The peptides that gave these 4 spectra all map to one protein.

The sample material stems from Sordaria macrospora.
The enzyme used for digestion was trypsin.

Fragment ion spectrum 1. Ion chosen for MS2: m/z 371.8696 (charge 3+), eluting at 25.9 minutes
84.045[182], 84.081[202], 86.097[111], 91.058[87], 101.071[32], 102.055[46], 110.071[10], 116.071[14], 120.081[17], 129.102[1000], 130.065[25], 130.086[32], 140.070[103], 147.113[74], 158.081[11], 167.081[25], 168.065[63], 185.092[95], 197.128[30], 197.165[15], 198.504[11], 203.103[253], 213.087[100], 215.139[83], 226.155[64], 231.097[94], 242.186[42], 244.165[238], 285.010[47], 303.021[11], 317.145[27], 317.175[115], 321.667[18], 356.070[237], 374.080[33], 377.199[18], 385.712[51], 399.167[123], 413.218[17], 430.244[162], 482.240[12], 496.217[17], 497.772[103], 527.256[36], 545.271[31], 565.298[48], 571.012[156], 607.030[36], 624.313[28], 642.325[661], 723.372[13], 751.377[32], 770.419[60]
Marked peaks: 147.113 (y1 +K), 244.165 (y2 +P), 430.244 (y3 +W), 545.271 (y4 +D), 642.325 (y5 +P), 321.667 (y5++), 770.419 (y6 +K), 385.712 (y6++), 231.097 (b2 +TE), 129.102 (y1-H2O), 130.086 (y1-NH3), 226.155 (y2-H2O), 413.218 (y3-NH3), 527.256 (y4-H2O), 624.313 (y5-H2O), 377.199 (y6-NH3++), 497.772 (y8-H2O++), 213.087 (b2-H2O), 203.103 (a2), 242.186 (internal IK), 399.167 (internal PDW), 496.217 (internal PDWP), 84.045 (Imm-E-H2O), 84.081 (Imm-K-NH3), 86.097 (Imm-L/I), 102.055 (Imm-E)
Best hit: TEIKPDWPK (prob. 99%)

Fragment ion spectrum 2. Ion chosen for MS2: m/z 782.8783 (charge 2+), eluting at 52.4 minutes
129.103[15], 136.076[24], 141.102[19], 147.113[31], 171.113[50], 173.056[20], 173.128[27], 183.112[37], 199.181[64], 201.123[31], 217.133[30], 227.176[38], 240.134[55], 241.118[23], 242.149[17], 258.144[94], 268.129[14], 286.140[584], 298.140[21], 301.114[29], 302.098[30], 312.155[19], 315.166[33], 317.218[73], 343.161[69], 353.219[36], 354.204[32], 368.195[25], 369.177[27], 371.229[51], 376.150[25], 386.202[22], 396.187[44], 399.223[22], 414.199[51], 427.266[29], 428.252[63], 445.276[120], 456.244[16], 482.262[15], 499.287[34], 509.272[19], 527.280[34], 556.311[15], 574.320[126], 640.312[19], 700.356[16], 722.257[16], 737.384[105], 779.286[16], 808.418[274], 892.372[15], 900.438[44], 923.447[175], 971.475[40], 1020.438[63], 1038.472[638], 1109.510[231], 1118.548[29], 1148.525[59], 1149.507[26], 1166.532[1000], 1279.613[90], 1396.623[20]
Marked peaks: 147.113 (y1 +K), 317.218 (y3 +GL), 445.276 (y4 +Q), 574.320 (y5 +E), 737.384 (y6 +Y), 808.418 (y7 +A), 923.447 (y8 +D), 1038.472 (y9 +N(deam)), 1109.510 (y10 +A), 1166.532 (y11 +G), 1279.613 (y12 +L), 640.312 (y12++), 173.056 (b2 +GD), 286.140 (b3 +L), 399.223 (b4 +L), 456.244 (b5 +G), 527.280 (b6 +A), 129.103 (y1-H2O), 427.266 (y4-H2O), 428.252 (y4-NH3), 556.311 (y5-H2O), 1148.525 (y11-H2O), 1149.507 (y11-NH3), 268.129 (b3-H2O), 509.272 (b6-H2O), 258.144 (a3), 371.229 (a4), 499.287 (a6), 171.113 (internal LG), 199.181 (internal LL-CO), 227.176 (internal LL), 242.149 (internal LGA), 302.098 (internal AN(deam)D), 136.076 (Imm-Y)
Best hit: GDLLGAN(deam)DAYEQGLK (prob. 99%)

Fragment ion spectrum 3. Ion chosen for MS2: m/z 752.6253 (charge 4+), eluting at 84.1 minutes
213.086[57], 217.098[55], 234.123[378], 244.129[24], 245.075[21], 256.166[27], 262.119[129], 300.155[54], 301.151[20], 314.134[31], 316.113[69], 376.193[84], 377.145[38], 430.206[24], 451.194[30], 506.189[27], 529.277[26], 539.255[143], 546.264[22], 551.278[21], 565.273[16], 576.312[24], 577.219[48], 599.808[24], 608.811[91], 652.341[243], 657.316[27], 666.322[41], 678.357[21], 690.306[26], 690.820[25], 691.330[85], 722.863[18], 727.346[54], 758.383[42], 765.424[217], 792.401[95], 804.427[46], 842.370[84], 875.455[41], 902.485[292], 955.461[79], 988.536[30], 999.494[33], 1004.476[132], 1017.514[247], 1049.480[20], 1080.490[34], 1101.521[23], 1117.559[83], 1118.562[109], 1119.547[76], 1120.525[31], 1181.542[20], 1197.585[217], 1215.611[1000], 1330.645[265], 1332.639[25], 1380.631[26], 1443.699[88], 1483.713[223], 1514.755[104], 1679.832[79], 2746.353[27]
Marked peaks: 376.193 (y3 +SNR), 539.255 (y4 +Y), 652.341 (y5 +L), 765.424 (y6 +I), 902.485 (y7 +H), 1017.514 (y8 +N(deam)), 1118.562 (y9 +T), 1215.611 (y10 +P), 1330.645 (y11 +D), 1443.699 (y12 +L), 1514.755 (y13 +A), 2746.353 (y24), 262.119 (b2 +NF), 377.145 (b3 +D), 506.189 (b4 +E), 577.219 (b5 +A), 690.306 (b6 +I), 1080.490 (b9 +DKF), 1181.542 (b10 +T), 1380.631 (b12 +QA), 690.820 (b12++), 999.494 (y8-H2O), 1101.521 (y9-NH3), 551.278 (y9-NH3++), 1197.585 (y10-H2O), 599.808 (y10-NH3++), 657.316 (y11-NH3++), 234.123 (a2), 213.086 (internal DP), 244.129 (internal DK), 245.075 (internal DE), 256.166 (internal AIA), 300.155 (internal AID), 301.151 (internal TQA), 314.134 (internal DPT), 316.113 (internal DEA), 451.194 (internal PTN(deam)H)
Best hit: NFDEAIDKFTQAIALDPTN(deam)HILYSNR (prob. 98%)

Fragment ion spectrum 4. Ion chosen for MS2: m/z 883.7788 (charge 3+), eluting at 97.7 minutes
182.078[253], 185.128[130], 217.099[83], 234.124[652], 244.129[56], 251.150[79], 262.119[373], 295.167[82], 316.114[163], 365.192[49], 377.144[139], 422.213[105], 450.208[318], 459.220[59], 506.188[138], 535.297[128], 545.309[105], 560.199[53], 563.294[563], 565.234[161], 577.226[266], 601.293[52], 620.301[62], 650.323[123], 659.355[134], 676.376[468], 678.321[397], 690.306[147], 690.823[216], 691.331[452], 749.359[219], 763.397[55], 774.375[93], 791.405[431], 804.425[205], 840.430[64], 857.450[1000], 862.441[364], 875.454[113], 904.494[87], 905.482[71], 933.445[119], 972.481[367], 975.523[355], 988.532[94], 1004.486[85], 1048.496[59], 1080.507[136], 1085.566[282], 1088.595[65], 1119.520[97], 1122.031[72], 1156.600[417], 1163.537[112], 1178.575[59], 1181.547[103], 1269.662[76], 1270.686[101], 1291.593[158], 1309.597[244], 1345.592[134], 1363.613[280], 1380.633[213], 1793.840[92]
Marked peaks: 182.078 (y1 +Y), 295.167 (y2 +L), 545.309 (y4 +HI), 659.355 (y5 +N), 857.450 (y7 +PT), 972.481 (y8 +D), 1085.566 (y9 +L), 1156.600 (y10 +A), 1269.662 (y11 +I), 262.119 (b2 +NF), 377.144 (b3 +D), 506.188 (b4 +E), 577.226 (b5 +A), 690.306 (b6 +I), 933.445 (b8 +DK), 1080.507 (b9 +F), 1181.547 (b10 +T), 1309.597 (b11 +Q), 1380.633 (b12 +A), 690.823 (b12++), 840.430 (y7-NH3), 560.199 (b5-NH3), 1163.537 (b10-H2O), 1291.593 (b11-H2O), 1363.613 (b12-NH3), 774.375 (b14-NH3++), 234.124 (a2), 185.128 (internal AI), 244.129 (internal DK), 251.150 (internal HI), 316.114 (internal DEA), 365.192 (internal NHI), 450.208 (internal PTNH), 563.294 (internal PTNHI), 676.376 (internal PTNHIL)
Best hit: NFDEAIDKFTQAIALDPTNHILY (prob. 99%)

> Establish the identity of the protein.
STI1 domain-containing protein (SMACR_01394, A0A8S8ZUE7).

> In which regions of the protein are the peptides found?
NFDEAIDKFTQAIALDPTNHILY (19-41), NFDEAIDKFTQAIALDPTNHILYSNR (19-44), TEIKPDWPK (65-73), GDLLGANDAYEQGLK (86-100).

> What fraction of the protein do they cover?
Coverage by residue: 50 of 576 (9%).